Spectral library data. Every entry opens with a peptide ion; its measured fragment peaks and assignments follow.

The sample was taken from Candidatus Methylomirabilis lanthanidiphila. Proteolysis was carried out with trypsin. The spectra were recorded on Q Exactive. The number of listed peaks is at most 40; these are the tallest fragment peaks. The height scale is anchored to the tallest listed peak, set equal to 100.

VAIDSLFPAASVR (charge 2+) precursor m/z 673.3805
m/z 120.077; RelativeIntensity 5 / m/z 143.118; RelativeIntensity 17; annotation a2 / m/z 157.134; RelativeIntensity 6; annotation internal AI-CO / m/z 171.113; RelativeIntensity 28; annotation b2 /
m/z 175.119; RelativeIntensity 8; annotation y1 / m/z 185.128; RelativeIntensity 4; annotation internal AI / m/z 201.123; RelativeIntensity 6; annotation internal SL / m/z 229.118; RelativeIntensity 7; annotation internal ID /
m/z 239.175; RelativeIntensity 6 / m/z 240.134; RelativeIntensity 4; annotation internal PAA / m/z 282.181; RelativeIntensity 3 / m/z 284.197; RelativeIntensity 4; annotation b3 /
m/z 298.140; RelativeIntensity 13; annotation internal IDS-H2O / m/z 300.156; RelativeIntensity 5; annotation internal AID / m/z 316.150; RelativeIntensity 12; annotation internal IDS / m/z 353.218; RelativeIntensity 3 /
m/z 361.220; RelativeIntensity 3; annotation y3 / m/z 369.176; RelativeIntensity 6 / m/z 373.172; RelativeIntensity 4 / m/z 383.230; RelativeIntensity 3 /
m/z 387.186; RelativeIntensity 4; annotation internal AIDS / m/z 399.223; RelativeIntensity 4; annotation b4 / m/z 415.221; RelativeIntensity 4 / m/z 432.257; RelativeIntensity 3; annotation y4 /
m/z 463.219; RelativeIntensity 4; annotation internal DSLF / m/z 468.245; RelativeIntensity 7; annotation b5-H2O / m/z 482.262; RelativeIntensity 3 / m/z 486.257; RelativeIntensity 8; annotation b5 /
m/z 500.275; RelativeIntensity 3 / m/z 503.294; RelativeIntensity 4; annotation y5 / m/z 583.320; RelativeIntensity 6; annotation y6-NH3 / m/z 600.346; RelativeIntensity 100; annotation y6 /
m/z 730.388; RelativeIntensity 4; annotation y7-NH3 / m/z 747.415; RelativeIntensity 78; annotation y7 / m/z 860.498; RelativeIntensity 26; annotation y8 / m/z 947.529; RelativeIntensity 43; annotation y9 /
m/z 1044.548; RelativeIntensity 3; annotation y10-H2O / m/z 1062.556; RelativeIntensity 65; annotation y10 / m/z 1175.640; RelativeIntensity 19; annotation y11 / m/z 1246.678; RelativeIntensity 4; annotation y12
Confidence: almost certain, 99%